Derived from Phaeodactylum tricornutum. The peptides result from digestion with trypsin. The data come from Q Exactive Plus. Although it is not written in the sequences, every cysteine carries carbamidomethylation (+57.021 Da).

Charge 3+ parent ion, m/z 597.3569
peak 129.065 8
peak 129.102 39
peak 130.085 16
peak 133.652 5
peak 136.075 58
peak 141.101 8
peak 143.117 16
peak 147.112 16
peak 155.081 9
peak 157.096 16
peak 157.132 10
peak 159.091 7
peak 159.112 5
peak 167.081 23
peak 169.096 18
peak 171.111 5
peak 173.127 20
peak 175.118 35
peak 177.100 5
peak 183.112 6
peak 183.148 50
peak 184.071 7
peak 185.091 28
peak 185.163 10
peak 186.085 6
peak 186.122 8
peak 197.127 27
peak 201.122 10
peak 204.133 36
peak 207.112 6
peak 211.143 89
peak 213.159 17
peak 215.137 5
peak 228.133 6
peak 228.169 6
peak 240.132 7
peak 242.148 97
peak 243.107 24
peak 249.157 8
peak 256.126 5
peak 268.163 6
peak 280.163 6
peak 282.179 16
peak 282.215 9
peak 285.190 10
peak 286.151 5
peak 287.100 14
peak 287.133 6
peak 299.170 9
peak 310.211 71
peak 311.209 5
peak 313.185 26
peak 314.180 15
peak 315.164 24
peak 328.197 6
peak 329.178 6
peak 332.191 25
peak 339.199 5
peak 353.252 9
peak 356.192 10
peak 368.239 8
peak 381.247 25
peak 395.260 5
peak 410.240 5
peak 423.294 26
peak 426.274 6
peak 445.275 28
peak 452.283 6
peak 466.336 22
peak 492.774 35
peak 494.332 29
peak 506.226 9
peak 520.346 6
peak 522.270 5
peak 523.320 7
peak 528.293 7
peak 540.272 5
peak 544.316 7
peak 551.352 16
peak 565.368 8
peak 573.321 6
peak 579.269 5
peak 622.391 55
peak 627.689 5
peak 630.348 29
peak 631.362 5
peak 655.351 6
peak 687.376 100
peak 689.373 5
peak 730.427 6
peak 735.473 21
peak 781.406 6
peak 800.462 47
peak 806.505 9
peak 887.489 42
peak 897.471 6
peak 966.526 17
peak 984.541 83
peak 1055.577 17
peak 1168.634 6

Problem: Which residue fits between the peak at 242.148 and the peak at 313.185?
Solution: Delta = 71.037; match: alanine (A) (residue mass 71.037).

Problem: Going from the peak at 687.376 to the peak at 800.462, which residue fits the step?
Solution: The separation is 113.086, consistent with leucine or isoleucine (L/I) at residue mass 113.084.

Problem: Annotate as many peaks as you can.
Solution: b2 at 129.07 | y1-H2O at 129.10 | y1-NH3 at 130.09 | internal-AP-CO at 141.10 | internal-GL-CO at 143.12 | y1 at 147.11 | internal-PS-CO at 157.10 | internal-PS-H2O at 167.08 | internal-AP at 169.10 | internal-GL at 171.11 | internal-SL-CO at 173.13 | internal-SL-H2O at 183.11 | internal-PL-CO at 183.15 | internal-PS at 185.09 | internal-LV-CO at 185.16 | internal-GQ at 186.09 | y2-H2O at 186.12 | internal-SL at 201.12 | y2 at 204.13 | internal-PL at 211.14 | internal-LV at 213.16 | internal-LGG at 228.13 | b3 at 242.15 | internal-GGQ at 243.11 | internal-APS at 256.13 | internal-LAP at 282.18 | a4 at 285.19 | internal-GQL at 299.17 | internal-PLV at 310.21 | b4 at 313.19 | y3-H2O at 314.18 | y3-NH3 at 315.16 | y3 at 332.19 | internal-GLAP at 339.20 | internal-LGGQ at 356.19 | internal-APLV at 381.25 | internal-LAPL at 395.26 | b5 at 410.24 | internal-PLVL at 423.29 | y4 at 445.28 | y10++ at 492.77 | internal-PLVLA at 494.33 | b6 at 523.32 | y11++ at 528.29 | internal-PSLGGQ at 540.27 | b7 at 622.39 | y6 at 630.35 | y7 at 687.38 | y15-H2O++ at 730.43 | b8 at 735.47 | y8 at 800.46 | b9 at 806.51 | y9 at 887.49 | y10-H2O at 966.53 | y10 at 984.54 | y11 at 1055.58

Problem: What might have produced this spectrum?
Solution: AGLAPLVLAPSLGGQLQGK
Estimated probability: 0.99

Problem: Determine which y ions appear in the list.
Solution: y1, y2, y3, y4, y6, y7, y8, y9, y10 and y11.